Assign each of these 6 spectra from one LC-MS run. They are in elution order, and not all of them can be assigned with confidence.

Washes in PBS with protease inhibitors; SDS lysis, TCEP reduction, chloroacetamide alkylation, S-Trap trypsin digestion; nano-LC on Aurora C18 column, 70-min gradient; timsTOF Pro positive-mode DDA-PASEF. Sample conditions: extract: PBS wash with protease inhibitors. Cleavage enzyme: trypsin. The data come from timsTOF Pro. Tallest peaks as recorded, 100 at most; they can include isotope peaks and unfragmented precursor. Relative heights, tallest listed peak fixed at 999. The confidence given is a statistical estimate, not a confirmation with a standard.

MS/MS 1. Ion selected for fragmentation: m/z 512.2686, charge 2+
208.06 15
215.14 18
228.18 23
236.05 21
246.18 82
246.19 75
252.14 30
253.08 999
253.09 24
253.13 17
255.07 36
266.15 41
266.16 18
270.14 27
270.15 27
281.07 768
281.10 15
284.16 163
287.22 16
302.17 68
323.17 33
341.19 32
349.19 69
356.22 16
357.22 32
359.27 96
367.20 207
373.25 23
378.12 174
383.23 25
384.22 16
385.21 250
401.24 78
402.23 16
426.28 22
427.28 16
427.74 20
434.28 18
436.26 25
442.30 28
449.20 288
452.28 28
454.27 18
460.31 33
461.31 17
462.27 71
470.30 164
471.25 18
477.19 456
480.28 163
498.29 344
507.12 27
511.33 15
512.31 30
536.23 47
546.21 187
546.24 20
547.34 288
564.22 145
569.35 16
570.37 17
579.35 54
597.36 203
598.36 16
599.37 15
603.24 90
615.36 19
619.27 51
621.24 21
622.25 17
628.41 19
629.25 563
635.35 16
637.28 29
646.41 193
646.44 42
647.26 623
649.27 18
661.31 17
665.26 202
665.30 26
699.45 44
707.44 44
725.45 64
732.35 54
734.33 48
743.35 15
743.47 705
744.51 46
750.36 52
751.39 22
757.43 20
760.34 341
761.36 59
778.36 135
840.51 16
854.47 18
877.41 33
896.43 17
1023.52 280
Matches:
#1 C(+39.99)HPVSTLVK (75%)
#2 none of these (25%)
Neutral mass: 1022.523 Da
Interpreted peaks: 215.14 = internal TL | 246.18 = y2 | 253.08 = a2 | 266.15 = internal PVS-H2O | 281.07 = b2 | 284.16 = internal PVS | 302.17 = internal STL | 359.27 = y3 | 378.12 = b3 | 385.21 = internal PVST | 401.24 = internal VSTL | 442.30 = y4-H2O | 449.20 = a4 | 460.31 = y4 | 461.31 = y4 isotope | 477.19 = b4 | 498.29 = internal PVSTL | 536.23 = a5 | 546.21 = b5-H2O | 547.34 = y5 | 564.22 = b5 | 597.36 = internal PVSTLV | 598.36 = internal PVSTLV isotope | 628.41 = y6-H2O | 637.28 = a6 | 646.41 = y6 | 647.26 = b6-H2O | 665.26 = b6 | 725.45 = y7-H2O | 743.47 = y7 | 750.36 = a7 | 760.34 = b7-H2O | 778.36 = b7 | 877.41 = b8 | 1023.52 = parent

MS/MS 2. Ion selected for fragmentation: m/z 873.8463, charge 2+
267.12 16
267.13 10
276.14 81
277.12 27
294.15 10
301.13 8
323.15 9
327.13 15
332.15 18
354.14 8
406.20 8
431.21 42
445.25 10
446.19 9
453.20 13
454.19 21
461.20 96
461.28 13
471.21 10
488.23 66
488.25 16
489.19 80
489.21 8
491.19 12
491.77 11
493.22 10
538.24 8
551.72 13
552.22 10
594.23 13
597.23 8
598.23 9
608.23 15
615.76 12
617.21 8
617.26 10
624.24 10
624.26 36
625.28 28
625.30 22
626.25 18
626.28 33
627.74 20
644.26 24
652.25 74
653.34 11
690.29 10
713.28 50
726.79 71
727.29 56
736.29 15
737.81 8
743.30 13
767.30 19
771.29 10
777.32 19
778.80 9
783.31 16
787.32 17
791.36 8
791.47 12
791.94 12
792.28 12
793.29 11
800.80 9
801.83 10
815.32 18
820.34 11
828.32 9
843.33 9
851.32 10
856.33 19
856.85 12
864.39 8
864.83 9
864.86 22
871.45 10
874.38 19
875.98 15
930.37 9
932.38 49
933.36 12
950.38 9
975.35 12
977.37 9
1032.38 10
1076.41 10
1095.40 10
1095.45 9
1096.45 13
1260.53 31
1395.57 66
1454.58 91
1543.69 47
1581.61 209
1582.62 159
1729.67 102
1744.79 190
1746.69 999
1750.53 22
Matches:
#1 YMGHYYC(+57.02)FHGHQF (99%)
Modifications: carbamidomethylation on C7; Bond coverage: 11 of 12; Neutral mass: 1745.678 Da
Interpreted peaks: 267.12 = a2 | 276.14 = y2-H2O | 277.12 = y2-NH3 | 294.15 = y2 | 323.15 = internal GHQ | 431.21 = y3 | 461.20 = a4 | 488.23 = y4 | 489.19 = b4 | 608.23 = internal YC(+57.02)FH | 624.26 = a5 | 625.28 = y5 | 652.25 = b5 | 726.79 = y11++ | 727.29 = y11++ isotope | 787.32 = a6 | 815.32 = b6 | 864.86 = parent-H2O++ | 932.38 = y7 | 975.35 = b7 | 1095.45 = y8 | 1395.57 = y10 | 1581.61 = b12 | 1582.62 = b12 isotope | 1746.69 = parent

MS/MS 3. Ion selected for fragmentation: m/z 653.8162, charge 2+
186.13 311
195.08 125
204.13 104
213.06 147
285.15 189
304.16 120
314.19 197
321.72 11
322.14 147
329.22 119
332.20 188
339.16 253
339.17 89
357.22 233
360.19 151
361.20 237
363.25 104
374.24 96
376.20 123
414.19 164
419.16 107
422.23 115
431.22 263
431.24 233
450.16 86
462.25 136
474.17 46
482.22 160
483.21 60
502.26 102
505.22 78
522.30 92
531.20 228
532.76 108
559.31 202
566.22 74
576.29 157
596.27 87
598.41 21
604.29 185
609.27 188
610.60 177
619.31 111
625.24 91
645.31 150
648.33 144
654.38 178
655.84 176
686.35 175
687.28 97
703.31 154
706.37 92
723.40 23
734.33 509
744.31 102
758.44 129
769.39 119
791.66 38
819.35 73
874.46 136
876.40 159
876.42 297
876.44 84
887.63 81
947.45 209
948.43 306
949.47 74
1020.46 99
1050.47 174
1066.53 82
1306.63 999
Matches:
#1 (+27.99)-AFLAAADKDGDGK (35%)
#2 none of these (65%)
Neutral mass: 1305.618 Da
Interpreted peaks: 332.20 = a3 | 360.19 = b3 | 431.22 = b4 | 474.17 = y5-NH3 | 502.26 = b5 | 604.29 = y12++ | 619.31 = y6 | 645.31 = parent-NH3++ | 734.33 = y7 | 876.40 = y9 | 947.45 = y10

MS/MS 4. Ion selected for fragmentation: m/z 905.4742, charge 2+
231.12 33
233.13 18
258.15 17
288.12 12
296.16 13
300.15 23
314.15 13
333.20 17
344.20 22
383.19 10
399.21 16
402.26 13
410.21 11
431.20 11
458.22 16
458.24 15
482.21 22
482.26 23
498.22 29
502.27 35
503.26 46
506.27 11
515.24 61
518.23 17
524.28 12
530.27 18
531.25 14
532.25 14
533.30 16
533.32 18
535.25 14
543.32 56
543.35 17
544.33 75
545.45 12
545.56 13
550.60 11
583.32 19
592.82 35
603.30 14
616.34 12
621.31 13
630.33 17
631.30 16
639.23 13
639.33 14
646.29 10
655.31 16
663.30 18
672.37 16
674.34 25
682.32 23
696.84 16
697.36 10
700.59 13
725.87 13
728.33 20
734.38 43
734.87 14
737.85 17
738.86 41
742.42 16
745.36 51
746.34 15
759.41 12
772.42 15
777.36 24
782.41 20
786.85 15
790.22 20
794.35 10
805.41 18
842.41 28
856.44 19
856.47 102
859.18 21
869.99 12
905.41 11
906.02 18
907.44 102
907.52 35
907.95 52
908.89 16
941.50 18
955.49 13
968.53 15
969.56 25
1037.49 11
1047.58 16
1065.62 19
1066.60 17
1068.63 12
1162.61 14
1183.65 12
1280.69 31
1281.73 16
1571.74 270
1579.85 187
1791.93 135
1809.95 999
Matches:
#1 VMLGETNPID(-18.01)SKPGTIR (25%)
#2 VMLGETNPIDS(-18.01)KPGTIR (10%)
#3 none of these (65%)
Neutral mass: 1808.934 Da
Interpreted peaks, taking the likeliest candidate: 344.20 = b3 | 530.27 = b5 | 533.30 = y10++ | 543.32 = y5 | 631.30 = b6 | 674.34 = b13-NH3++ | 728.33 = b7-NH3 | 745.36 = b7 | 842.41 = b8 | 955.49 = b9 | 1047.58 = y10-H2O | 1065.62 = y10 | 1162.61 = y11-NH3 | 1280.69 = y12 | 1579.85 = y15 | 1809.95 = parent

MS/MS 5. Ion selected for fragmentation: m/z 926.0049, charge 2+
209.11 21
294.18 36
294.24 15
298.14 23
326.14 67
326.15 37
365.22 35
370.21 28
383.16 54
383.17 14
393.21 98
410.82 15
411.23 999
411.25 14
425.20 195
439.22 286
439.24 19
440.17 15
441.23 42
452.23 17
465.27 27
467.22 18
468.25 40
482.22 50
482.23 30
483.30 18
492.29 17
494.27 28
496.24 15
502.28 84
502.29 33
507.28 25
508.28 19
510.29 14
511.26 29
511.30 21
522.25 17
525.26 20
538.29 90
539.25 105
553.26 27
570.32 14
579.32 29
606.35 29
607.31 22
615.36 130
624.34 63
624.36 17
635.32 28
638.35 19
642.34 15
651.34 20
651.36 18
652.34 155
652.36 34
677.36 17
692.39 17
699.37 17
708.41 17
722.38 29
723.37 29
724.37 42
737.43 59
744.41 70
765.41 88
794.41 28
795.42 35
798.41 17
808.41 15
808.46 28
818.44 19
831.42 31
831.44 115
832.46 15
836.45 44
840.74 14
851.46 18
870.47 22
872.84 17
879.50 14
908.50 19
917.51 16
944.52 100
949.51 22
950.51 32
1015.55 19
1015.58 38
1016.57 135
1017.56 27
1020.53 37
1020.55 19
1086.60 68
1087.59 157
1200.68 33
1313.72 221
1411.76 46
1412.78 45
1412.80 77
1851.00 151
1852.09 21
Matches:
#1 ID(-18.01)DLVGGLAALSELHAFK (45%)
#2 IDD(-18.01)LVGGLAALSELHAFK (45%)
Neutral mass: 1849.995 Da
Interpreted peaks, taking the likeliest candidate: 294.18 = y2 | 298.14 = a3 | 326.14 = b3 | 365.22 = y3 | 411.23 = a4 | 425.20 = internal D(-18.01)DLV | 439.22 = b4 | 467.22 = internal SELH | 502.28 = y4 | 510.29 = a5 | 538.29 = b5 | 615.36 = y5 | 624.34 = a7 | 652.34 = b7 | 744.41 = y6 | 765.41 = b8 | 808.46 = a9 | 818.44 = b9-H2O | 831.44 = y7 | 836.45 = b9 | 917.51 = parent-NH3++ | 944.52 = y8 | 1015.55 = y9 | 1086.60 = y10 | 1313.72 = y13 | 1412.80 = y14 | 1851.00 = parent

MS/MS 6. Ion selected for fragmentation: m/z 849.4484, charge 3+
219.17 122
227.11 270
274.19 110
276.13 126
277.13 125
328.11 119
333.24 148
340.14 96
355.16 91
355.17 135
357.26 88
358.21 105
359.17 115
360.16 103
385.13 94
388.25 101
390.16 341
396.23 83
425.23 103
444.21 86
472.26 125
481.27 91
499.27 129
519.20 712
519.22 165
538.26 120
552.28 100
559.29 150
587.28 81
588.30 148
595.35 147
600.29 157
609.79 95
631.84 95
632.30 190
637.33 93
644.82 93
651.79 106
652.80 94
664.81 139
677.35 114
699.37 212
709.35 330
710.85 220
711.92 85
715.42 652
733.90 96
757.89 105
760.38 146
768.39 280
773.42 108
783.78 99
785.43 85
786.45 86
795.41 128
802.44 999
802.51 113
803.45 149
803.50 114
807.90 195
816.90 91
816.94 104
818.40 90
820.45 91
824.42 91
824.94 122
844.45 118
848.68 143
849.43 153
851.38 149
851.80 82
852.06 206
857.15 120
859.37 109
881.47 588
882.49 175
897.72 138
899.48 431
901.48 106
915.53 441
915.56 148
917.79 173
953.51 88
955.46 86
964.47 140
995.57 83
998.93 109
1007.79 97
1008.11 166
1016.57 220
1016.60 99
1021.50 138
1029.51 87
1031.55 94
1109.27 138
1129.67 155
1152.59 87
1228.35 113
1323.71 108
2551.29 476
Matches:
#1 MAHLFVSLPQ(+0.98)YEITISPFNLPK (85%)
#2 none of these (15%)
Modifications: deamidation on Q10; Bond coverage: 10 of 21; Neutral mass: 2545.323 Da
Interpreted peaks: 340.14 = b3 | 358.21 = y6++ | 390.16 = internal PQ(+0.98)Y | 600.29 = b5 | 644.82 = b11++ | 699.37 = b6 | 709.35 = b12++ | 715.42 = y6 | 768.39 = b7-H2O | 785.43 = y7-NH3 | 802.44 = y7 | 803.45 = y7 isotope | 807.90 = b14-NH3++ | 824.42 = y14++ | 881.47 = b8-H2O | 899.48 = b8 | 915.53 = y8 | 1016.57 = y9 | 1029.51 = b18-H2O++ | 1129.67 = y10